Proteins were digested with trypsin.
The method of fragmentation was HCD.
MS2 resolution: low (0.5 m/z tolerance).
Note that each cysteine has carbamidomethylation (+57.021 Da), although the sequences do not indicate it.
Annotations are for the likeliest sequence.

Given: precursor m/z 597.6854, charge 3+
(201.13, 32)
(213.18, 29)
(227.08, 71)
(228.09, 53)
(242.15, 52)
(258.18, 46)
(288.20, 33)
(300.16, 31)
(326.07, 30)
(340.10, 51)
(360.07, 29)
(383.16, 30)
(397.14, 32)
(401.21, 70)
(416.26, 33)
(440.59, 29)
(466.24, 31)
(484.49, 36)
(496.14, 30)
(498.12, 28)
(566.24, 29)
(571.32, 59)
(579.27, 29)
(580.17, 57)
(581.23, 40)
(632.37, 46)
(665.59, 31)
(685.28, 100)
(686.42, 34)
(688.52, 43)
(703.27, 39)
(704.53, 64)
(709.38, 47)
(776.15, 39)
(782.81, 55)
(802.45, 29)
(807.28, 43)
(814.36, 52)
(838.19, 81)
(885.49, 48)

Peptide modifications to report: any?
No modification to report.

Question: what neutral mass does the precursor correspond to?
Neutral mass = 3 × (m/z − 1.00728) = 1790.034 Da.

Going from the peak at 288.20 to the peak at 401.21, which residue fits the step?
The difference is 113.01, which corresponds to leucine or isoleucine (L/I), residue mass 113.08.

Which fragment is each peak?
242.15: b2+
288.20: y2+
383.16: y3-H2O+
401.21: y3+
571.32: y5+
685.28: y6+
686.42: y6+ isotope
814.36: y7+
885.49: y8+

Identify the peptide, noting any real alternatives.
LKPEIPEVAENGILIR, near certain